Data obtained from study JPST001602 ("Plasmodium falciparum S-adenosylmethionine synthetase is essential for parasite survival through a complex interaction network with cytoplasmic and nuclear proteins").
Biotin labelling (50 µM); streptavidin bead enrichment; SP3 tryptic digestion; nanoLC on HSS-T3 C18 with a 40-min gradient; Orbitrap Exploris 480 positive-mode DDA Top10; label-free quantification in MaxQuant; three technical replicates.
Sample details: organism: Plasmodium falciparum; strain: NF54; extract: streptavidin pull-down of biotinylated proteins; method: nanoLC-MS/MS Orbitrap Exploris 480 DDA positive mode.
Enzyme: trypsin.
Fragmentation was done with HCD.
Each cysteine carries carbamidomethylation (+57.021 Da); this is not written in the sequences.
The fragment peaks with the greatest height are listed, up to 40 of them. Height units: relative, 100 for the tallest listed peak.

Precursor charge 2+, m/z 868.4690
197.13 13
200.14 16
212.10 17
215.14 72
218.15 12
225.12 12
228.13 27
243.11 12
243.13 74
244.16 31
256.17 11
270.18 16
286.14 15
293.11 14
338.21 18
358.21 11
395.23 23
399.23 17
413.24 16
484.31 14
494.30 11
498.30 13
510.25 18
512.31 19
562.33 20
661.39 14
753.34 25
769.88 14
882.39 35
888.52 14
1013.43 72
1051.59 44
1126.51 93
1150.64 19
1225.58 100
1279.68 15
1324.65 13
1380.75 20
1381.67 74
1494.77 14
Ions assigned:
562.33: y5
661.39: y6
888.52: y8
1051.59: y9
1150.64: y10
1279.68: y11
1380.75: y12
228.13: b2
200.14: a2
Call: INQTEVYNLVTNSLK - firm, 99%
Modified residues: none | Error: +4.7 ppm | Matched intensity: 17%
Likely also present: ELIGVVIMENEYEAK/2 at m/z 868.95, with y2 218.15, b2 243.13, b4 413.24, y4 510.25, b5 512.31, y6 753.34, y7 882.39, y8 1013.43, y9 1126.51, y10 1225.58, y11 1324.65, y12 1381.67